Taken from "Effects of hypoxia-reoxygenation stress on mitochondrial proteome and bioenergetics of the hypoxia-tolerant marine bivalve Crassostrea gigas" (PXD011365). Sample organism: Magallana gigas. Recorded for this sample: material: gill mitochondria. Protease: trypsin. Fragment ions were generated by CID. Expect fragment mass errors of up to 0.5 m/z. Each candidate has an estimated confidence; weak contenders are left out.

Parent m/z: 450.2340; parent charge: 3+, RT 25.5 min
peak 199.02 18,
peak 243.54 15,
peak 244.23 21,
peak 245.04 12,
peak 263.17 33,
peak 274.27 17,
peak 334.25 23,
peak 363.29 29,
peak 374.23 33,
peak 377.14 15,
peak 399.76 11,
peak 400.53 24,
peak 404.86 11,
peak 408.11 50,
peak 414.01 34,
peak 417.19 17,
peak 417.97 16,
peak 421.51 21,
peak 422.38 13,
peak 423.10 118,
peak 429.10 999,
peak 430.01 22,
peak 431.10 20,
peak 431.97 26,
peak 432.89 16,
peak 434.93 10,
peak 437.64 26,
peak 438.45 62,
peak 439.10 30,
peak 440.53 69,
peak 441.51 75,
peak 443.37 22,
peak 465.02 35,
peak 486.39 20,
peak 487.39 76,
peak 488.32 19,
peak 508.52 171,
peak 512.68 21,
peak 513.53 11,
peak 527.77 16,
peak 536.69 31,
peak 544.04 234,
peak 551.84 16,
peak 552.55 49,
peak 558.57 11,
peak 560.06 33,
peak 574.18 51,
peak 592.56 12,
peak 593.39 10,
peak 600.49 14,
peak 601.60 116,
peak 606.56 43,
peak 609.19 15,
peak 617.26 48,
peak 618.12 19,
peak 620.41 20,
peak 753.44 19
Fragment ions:
374.23  y(3) +LNK
487.39  y(4) +L
400.53  y(7)++ +RGV
465.02  y(8)++ +E
508.52  y(9)++ +S
544.04  y(10)++ +A
601.60  y(11)++ +D
263.17  b(2) +M(+15.99)D
334.25  b(3) +A
431.97  b(8)++
423.10  b(8)-H2O++ or b(8)-NH3++
488.32  y(4) isotope
Possible identities:
1) M(+15.99)DASERGVLLNK | 0.99
Modifications: oxidation on M1 | Calculated mass: 1347.6816 Da | Share of listed intensity explained: 30% | Observed mass: 1347.680 Da